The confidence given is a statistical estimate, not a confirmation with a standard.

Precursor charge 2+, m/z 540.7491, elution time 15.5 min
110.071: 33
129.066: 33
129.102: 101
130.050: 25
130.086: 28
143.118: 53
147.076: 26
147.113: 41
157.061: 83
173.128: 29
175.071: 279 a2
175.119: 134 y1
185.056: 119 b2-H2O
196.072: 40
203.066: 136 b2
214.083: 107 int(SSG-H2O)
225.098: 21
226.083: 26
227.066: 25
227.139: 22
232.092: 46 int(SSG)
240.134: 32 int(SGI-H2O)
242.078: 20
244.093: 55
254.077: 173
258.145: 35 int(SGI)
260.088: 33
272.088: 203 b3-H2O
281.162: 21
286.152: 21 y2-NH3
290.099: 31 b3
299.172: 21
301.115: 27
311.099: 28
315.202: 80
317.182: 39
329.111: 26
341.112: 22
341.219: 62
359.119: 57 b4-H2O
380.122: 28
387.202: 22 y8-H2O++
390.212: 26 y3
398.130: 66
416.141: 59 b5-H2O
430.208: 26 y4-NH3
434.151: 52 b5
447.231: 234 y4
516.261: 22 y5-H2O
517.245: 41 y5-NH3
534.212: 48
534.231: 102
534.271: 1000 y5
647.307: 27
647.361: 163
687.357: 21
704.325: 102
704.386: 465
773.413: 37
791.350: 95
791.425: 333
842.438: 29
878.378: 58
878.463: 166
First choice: N[Deamidated]SSSGISGSQR
Probability: 0.99
Modifications: deamidation on N1
Bonds covered: 7 of 10
Taxon: Homo sapiens
Observed mass: 1079.484 Da
Residues whose order the peaks leave open: N1-S2, S4-G5, S9-Q10

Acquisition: Sample source (organism): Homo sapiens. The protease here was trypsin. Fragmentation by HCD.